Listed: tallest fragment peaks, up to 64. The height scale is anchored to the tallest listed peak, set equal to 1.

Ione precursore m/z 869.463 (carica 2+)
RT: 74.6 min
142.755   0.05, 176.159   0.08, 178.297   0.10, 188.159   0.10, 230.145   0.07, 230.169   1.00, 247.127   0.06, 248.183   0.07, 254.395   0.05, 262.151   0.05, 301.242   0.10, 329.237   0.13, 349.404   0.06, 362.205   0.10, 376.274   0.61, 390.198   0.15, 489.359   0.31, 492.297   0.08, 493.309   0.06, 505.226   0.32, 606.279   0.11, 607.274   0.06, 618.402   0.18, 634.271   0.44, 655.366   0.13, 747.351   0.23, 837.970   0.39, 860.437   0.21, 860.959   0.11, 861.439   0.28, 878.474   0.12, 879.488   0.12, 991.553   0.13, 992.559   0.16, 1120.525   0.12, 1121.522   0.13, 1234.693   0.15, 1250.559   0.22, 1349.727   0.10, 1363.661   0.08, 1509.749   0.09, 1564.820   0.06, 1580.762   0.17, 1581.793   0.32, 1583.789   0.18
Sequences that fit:
  [TMT6plex]-C[Carbamidomethyl]DEILMEEIK[TMT6plex]: 99%
Modified residues: a TMT 6/10/11-plex tag on the N-terminus, carbamidomethylation on C1 and a TMT 6/10/11-plex tag on K10; Formula: C69[13C]8H130N14[15N]2O24S2; Calculated monoisotopic mass: 1736.9094 Da; Share of listed intensity explained: 56%; Measured neutral mass: 1736.911 Da; Order not fixed by the main ion series: M6-E7
Peak labels:
| m/z | ion |
|---|---|
| 230.169 | whole tag |
| 362.205 | a1 |
| 376.274 | y1 |
| 390.198 | b1 |
| 489.359 | y2 |
| 505.226 | b2 |
| 606.279 | a3 |
| 618.402 | y3 |
| 634.271 | b3 |
| 747.351 | b4 |
| 860.437 | b5 |
| 860.959 | p-NH3^2 |
| 878.474 | y5 |
| 991.553 | y6 |
| 992.559 | y6 M+1 |
| 1120.525 | b7 |
| 1121.522 | b7 M+1 |

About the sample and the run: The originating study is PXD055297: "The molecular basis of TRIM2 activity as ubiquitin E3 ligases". The study's record names Homo sapiens and Mus musculus. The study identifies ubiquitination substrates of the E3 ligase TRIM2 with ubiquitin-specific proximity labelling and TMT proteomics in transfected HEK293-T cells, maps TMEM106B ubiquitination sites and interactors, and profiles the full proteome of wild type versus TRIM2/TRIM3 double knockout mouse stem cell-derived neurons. Recorded for this sample: method: TMT isobaric labelling, high pH reversed-phase fractionation, nanoLC-MS/MS DDA; fraction: fraction 7. The peptides result from digestion with trypsin. Fragmentation used: HCD.